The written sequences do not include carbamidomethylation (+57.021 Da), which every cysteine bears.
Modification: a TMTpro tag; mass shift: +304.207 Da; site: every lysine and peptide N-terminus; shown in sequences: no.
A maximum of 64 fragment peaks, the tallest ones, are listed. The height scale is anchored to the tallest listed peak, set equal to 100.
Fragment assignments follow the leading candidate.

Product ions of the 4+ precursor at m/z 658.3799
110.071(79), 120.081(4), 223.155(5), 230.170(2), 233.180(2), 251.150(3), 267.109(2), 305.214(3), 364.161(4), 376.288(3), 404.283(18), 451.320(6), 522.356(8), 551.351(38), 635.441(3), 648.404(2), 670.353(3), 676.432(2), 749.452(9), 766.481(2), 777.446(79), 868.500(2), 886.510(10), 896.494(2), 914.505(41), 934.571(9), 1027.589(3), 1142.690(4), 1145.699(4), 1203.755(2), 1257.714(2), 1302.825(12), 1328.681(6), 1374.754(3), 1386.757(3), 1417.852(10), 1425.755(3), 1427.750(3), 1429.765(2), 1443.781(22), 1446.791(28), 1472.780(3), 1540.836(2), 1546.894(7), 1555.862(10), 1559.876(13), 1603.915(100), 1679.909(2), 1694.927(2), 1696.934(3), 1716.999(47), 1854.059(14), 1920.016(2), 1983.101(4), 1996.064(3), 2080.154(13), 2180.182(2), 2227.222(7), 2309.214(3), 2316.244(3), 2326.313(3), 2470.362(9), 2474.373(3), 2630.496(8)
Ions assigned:
  1603.915 y12
  777.446 b4
  110.071 immonium H
  1716.999 y13
  914.505 b5
  551.351 b2
  404.283 b1
  1854.059 y14
  2080.154 y16
  1302.825 y9
  1417.852 y10
  886.510 a5
  749.452 y4-NH3
  934.571 y6
  2630.496 precursor
  522.356 y2
  2227.222 y17
  1546.894 y11
  1328.681 b9
  451.320 y1
  223.155 internal HI-CO
  120.081 immonium F
  364.161 internal PEH
  1983.101 y15
  376.288 a1
  1027.589 b6
  635.441 y3
  1427.750 b10
  1996.064 b15
  305.214 whole tag
  251.150 internal HI
  1696.934 b12
  1679.909 b12-NH3
  896.494 b5-H2O
  1203.755 y8
  648.404 b3
  2180.182 b17
  267.109 internal EH
  1540.836 b11
  766.481 y4
Sequence: VFPEHIGEDVLRPAMLAK - confident, 99%
Calculated mass: 2629.4911 Da | Matched intensity: 81% | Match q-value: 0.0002 | Protein: KIF-binding protein (Kifbp, Q4G074) | Position in protein: 526-543 | Residues whose order the peaks leave open: P13-A14

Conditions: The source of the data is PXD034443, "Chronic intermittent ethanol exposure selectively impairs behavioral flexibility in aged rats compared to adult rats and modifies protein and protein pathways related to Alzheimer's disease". Species: Rattus norvegicus. The sample: material: hippocampus; time: aged (70 weeks old at start); tmt mix: ethanol gavage and water gavage rats; fraction: 10. The peptides result from digestion with trypsin. What were the spectra measured on? Q Exactive HF.